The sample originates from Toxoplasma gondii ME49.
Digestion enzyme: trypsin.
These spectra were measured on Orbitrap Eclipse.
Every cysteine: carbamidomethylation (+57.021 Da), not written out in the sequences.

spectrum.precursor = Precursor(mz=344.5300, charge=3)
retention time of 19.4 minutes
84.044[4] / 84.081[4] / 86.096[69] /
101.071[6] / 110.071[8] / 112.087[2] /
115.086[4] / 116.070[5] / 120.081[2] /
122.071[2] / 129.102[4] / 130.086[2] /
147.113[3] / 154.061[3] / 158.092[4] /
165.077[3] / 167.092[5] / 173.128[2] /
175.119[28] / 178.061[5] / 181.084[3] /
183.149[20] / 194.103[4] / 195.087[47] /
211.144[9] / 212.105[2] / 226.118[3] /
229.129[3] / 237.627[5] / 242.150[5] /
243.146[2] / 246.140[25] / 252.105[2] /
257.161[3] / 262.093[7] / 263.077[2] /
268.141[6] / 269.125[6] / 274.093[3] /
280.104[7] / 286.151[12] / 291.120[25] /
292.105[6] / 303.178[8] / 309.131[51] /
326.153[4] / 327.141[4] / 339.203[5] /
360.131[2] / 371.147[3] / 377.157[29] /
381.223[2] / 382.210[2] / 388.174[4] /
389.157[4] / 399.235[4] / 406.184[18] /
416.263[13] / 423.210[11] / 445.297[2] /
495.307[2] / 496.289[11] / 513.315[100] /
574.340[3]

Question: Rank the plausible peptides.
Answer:
1. GHNPIPLQR (confident, 99%)

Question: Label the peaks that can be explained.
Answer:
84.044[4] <Q-NH3 immonium> / 84.081[4] <n/a> / 86.096[69] <L/I immonium> /
101.071[6] <Q immonium> / 110.071[8] <H immonium> / 112.087[2] <R-NH3 immonium> /
115.086[4] <n/a> / 116.070[5] <n/a> / 120.081[2] <n/a> /
122.071[2] <n/a> / 129.102[4] <n/a> / 130.086[2] <n/a> /
147.113[3] <n/a> / 154.061[3] <n/a> / 158.092[4] <y1-NH3> /
165.077[3] <n/a> / 167.092[5] <a2> / 173.128[2] <n/a> /
175.119[28] <y1> / 178.061[5] <n/a> / 181.084[3] <n/a> /
183.149[20] <internal PI-CO> / 194.103[4] <n/a> / 195.087[47] <b2> /
211.144[9] <internal PI> / 212.105[2] <internal NP> / 226.118[3] <n/a> /
229.129[3] <n/a> / 237.627[5] <n/a> / 242.150[5] <internal LQ> /
243.146[2] <n/a> / 246.140[25] <n/a> / 252.105[2] <n/a> /
257.161[3] <y4(2+)> / 262.093[7] <n/a> / 263.077[2] <n/a> /
268.141[6] <n/a> / 269.125[6] <n/a> / 274.093[3] <n/a> /
280.104[7] <n/a> / 286.151[12] <y2-NH3> / 291.120[25] <b3-H2O> /
292.105[6] <b3-NH3> / 303.178[8] <y2> / 309.131[51] <b3> /
326.153[4] <n/a> / 327.141[4] <n/a> / 339.203[5] <internal PLQ> /
360.131[2] <n/a> / 371.147[3] <n/a> / 377.157[29] <n/a> /
381.223[2] <n/a> / 382.210[2] <n/a> / 388.174[4] <b4-H2O> /
389.157[4] <b4-NH3> / 399.235[4] <y3-NH3> / 406.184[18] <b4> /
416.263[13] <y3> / 423.210[11] <n/a> / 445.297[2] <n/a> /
495.307[2] <y4-H2O> / 496.289[11] <y4-NH3> / 513.315[100] <y4> /
574.340[3] <n/a>

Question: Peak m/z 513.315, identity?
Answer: The ion y4 accounts for m/z 513.315: the last 4 residues (PLQR), charge 1+.

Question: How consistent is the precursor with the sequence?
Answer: The error is +0.9 ppm, given a calculated m/z of 344.5297.

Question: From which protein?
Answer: Chaperonin cpn60, putative (TGME49_240600, A0A125YM67), residues 203 to 211.